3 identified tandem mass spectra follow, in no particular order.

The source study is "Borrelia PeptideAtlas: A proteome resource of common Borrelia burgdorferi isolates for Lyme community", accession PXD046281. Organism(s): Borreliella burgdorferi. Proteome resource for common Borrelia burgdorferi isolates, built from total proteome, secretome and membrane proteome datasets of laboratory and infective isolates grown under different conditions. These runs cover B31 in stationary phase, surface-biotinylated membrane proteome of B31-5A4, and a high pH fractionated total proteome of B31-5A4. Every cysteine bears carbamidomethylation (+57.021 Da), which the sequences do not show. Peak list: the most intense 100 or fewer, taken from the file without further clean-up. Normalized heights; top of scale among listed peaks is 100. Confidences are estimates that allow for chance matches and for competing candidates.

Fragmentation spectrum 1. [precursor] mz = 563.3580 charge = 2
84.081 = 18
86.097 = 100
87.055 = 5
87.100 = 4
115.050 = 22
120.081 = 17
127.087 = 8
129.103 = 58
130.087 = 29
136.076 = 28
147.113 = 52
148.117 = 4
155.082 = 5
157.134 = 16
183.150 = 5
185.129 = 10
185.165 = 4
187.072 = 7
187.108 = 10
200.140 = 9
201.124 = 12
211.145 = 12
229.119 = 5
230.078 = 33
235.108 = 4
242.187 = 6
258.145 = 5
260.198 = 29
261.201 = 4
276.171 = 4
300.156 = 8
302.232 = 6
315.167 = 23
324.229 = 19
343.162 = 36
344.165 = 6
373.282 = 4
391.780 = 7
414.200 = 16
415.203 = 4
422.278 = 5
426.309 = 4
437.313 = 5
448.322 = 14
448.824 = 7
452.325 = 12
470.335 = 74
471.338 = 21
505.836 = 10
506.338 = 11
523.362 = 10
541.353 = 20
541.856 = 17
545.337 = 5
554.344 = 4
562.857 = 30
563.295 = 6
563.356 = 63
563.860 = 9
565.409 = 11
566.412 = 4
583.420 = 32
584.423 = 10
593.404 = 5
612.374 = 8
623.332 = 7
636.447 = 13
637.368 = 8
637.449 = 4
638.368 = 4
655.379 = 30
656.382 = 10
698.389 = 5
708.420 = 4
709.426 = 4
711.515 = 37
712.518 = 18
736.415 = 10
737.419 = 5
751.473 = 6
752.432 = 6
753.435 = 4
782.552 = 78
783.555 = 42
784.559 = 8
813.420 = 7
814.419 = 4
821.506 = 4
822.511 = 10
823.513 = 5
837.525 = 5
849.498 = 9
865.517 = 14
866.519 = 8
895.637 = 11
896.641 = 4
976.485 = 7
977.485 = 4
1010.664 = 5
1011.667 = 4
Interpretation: [+42.0106]-ADIAKLPLLK via the M+2 peak
Est. probability: 0.90
Alternative assignments: nothing close
Modified residues: acetylation on the N-terminus
Chemical formula: C53H94N12O14
Observed mass: 1124.701 Da (M+2 peak)
Annotated peaks: 147.11 [y1], 260.20 [y2], 373.28 [y3], 470.34 [y4], 583.42 [y5], 711.52 [y6], 782.55 [y7], 391.78 [y7(2+)], 895.64 [y8], 448.32 [y8(2+)], 1010.66 [y9], 505.84 [y9(2+)], 129.10 [y1-18], 130.09 [y1-17], 242.19 [y2-18], 452.33 [y4-18], 300.16 [int(DIA)], 324.23 [int(LPL)], 426.31 [int(IAKL)], 437.31 [int(LPLL)], 84.08 [immonium K-17], 86.10 [immonium L/I], 87.10 [immonium L/I+i], 148.12 [y1+i], 261.20 [y2+i], 448.82 [y8(2+)+i], 471.34 [y4+i], 506.34 [y9(2+)+i], 584.42 [y5+i], 712.52 [y6+i], 783.56 [y7+i], 784.56 [y7+2i], 896.64 [y8+i], 1011.67 [y9+i]

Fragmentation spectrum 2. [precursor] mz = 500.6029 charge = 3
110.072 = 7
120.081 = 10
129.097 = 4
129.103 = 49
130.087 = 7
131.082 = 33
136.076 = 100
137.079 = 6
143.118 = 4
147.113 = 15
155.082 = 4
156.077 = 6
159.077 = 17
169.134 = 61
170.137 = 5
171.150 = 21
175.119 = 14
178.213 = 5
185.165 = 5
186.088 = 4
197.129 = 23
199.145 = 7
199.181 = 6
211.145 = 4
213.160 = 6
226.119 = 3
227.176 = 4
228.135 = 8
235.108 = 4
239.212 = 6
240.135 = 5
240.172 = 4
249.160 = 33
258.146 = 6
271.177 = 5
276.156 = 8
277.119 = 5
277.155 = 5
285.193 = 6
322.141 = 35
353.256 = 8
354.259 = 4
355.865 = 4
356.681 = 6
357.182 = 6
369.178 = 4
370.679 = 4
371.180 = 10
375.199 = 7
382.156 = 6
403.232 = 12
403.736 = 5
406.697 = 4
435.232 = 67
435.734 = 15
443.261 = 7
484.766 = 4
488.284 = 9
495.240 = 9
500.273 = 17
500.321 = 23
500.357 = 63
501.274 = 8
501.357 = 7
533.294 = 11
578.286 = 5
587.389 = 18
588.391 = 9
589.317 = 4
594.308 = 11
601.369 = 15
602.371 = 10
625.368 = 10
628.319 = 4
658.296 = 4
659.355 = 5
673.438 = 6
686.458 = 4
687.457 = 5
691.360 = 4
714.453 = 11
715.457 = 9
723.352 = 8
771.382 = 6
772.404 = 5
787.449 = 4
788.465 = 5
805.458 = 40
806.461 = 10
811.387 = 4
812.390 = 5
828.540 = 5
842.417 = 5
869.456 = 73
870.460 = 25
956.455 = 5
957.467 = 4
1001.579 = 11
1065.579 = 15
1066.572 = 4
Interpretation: SAYIPVPM[+15.9949]HIVEK
Est. probability: 0.99
Alternative assignments: nothing close
Modified residues: oxidation on M8
Chemical formula: C69H110N16O19S
Observed mass: 1498.787 Da
Annotated peaks: 147.11 [y1], 276.16 [y2], 625.37 [y5], 772.40 [y6], 869.46 [y7], 484.77 [y8(2+)], 1065.58 [y9], 533.29 [y9(2+)], 159.08 [b2], 322.14 [b3], 129.10 [y1-18], 130.09 [y1-17], 258.15 [y2-18], 805.46 [y7-64], 1001.58 [y9-64], 131.08 [a2], 382.16 [int(PM[+15.9949]H)], 495.24 [int(PM[+15.9949]HI)], 594.31 [int(PM[+15.9949]HIV)], 691.36 [int(PVPM[+15.9949]HI)], 723.35 [int(PM[+15.9949]HIVE)], 110.07 [immonium H], 136.08 [immonium Y], 137.08 [immonium Y+i], 806.46 [y7-64+i], 870.46 [y7+i], 1066.57 [y9+i]

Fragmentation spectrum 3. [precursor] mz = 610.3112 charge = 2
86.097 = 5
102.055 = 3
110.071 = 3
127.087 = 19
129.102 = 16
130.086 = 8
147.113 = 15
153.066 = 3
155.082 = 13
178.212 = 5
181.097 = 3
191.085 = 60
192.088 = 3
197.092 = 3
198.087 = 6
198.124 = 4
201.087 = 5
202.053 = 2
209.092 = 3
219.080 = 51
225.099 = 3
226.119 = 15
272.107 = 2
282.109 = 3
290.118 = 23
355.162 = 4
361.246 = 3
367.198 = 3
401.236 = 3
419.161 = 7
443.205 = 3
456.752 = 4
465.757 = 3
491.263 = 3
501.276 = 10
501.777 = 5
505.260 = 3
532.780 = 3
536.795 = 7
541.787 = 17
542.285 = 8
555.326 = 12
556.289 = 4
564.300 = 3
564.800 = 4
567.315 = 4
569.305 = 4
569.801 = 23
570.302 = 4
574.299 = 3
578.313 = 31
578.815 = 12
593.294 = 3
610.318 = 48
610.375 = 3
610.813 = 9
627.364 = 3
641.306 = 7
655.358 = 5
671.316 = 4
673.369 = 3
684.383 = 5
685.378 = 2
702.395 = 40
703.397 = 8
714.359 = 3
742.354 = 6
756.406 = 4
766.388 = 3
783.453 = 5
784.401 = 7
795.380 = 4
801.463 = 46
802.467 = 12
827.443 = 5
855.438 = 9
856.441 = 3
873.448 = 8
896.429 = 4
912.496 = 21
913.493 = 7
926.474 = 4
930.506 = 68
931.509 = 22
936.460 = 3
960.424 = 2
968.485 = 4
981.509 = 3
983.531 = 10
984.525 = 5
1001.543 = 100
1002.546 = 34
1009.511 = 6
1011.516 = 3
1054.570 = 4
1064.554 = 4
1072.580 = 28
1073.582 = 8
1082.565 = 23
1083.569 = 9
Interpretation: M[+15.9949]AAEVFHTLKG
Est. probability: 0.99
Alternative assignments: nothing close
Modified residues: oxidation on M1
Chemical formula: C54H86N14O16S
Observed mass: 1218.608 Da
Annotated peaks: 555.33 [y5], 702.40 [y6], 801.46 [y7], 401.24 [y7(2+)], 930.51 [y8], 465.76 [y8(2+)], 1001.54 [y9], 501.28 [y9(2+)], 1072.58 [y10], 536.80 [y10(2+)], 219.08 [b2], 290.12 [b3], 419.16 [b4], 684.38 [y6-18], 783.45 [y7-18], 912.50 [y8-18], 456.75 [y8-18(2+)], 983.53 [y9-18], 1054.57 [y10-18], 155.08 [b2-64], 226.12 [b3-64], 272.11 [b3-18], 355.16 [b4-64], 443.21 [b8-18(2+)], 191.09 [a2], 578.31 [parent-64(2+)], 610.32 [parent(2+)], 201.09 [int(AE)], 86.10 [immonium L/I], 102.06 [immonium E], 110.07 [immonium H], 192.09 [a2+i], 501.78 [y9(2+)+i], 578.82 [parent-64(2+)+i], 610.81 [parent(2+)+i], 685.38 [y6-18+i], 703.40 [y6+i], 802.47 [y7+i], 913.49 [y8-18+i], 931.51 [y8+i], 984.53 [y9-18+i], 1002.55 [y9+i], 1073.58 [y10+i]